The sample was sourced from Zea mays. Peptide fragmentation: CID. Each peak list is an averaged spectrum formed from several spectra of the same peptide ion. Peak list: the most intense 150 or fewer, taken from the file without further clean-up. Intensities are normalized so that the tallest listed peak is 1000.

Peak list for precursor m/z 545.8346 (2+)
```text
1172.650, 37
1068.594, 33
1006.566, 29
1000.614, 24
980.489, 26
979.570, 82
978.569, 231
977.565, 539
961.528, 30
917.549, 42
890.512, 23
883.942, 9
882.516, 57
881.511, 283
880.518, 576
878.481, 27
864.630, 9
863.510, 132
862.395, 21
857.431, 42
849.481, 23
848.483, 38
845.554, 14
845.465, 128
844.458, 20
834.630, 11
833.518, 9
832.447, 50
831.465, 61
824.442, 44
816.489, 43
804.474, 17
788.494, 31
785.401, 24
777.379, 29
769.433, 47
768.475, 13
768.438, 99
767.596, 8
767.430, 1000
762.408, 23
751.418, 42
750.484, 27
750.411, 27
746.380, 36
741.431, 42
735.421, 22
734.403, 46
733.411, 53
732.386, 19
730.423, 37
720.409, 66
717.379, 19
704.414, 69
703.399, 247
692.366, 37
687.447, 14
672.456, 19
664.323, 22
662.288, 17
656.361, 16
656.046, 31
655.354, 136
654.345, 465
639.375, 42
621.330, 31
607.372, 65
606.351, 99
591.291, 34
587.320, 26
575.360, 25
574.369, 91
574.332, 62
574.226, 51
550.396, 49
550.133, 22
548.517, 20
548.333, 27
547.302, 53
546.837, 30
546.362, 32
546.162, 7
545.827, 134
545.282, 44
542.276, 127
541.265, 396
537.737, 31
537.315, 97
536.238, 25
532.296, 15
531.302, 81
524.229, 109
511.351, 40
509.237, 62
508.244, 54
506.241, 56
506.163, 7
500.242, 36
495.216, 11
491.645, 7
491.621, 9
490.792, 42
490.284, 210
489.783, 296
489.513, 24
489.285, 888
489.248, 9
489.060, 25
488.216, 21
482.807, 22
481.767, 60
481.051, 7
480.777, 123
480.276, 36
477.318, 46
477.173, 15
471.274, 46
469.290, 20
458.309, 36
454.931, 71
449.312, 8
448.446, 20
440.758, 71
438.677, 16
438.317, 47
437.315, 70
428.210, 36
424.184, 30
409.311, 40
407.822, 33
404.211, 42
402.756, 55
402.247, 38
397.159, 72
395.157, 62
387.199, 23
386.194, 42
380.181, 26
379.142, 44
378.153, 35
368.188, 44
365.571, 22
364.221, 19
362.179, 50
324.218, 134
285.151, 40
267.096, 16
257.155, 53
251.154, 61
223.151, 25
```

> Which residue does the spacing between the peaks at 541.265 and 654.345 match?
Delta = 113.080; match: leucine or isoleucine (L/I) (residue mass 113.084).

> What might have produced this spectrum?
IPLLLHEQK
Confidence: 0.99

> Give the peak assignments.
y(6) 767.430, y(8)++ 489.285, y(7) 880.518, y(8) 977.565, y(5) 654.345, y(4) 541.265, y(8)++ M+1 489.783, y(7) M+1 881.511, internal PLLLHE 703.399, y(8) M+1 978.569, y(8)++ M+2 490.284, y(5) M+1 655.354, b(3) 324.218, parent++ 545.827, y(7)-NH3 863.510, y(4) M+1 542.276, y(8)-NH3++ 480.777, y(4)-NH3 524.229, y(6) M+1 768.438, parent-NH3++ 537.315, internal PLLLH 574.369, y(8) M+2 979.570, y(7)++ 440.758, b(4) 437.315, internal PLLLHE M+1 704.414, internal HEQ 395.157, y(7) M+2 882.516, internal LHEQ 508.244, y(2)-H2O 257.155, b(5) 550.396, y(6) M+2 769.433, internal LLLH 477.318, b(7) 816.489, y(8)++ M+3 490.792, y(3)-H2O 386.194, y(3) 404.211, a(4) 409.311, y(8)-H2O++ 480.276, a(7) 788.494, y(6)-NH3 750.411, y(3)-H2O M+1 387.199, y(5) M+2 656.361, b(6) 687.447

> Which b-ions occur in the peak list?
b3, b4, b5, b6 and b7.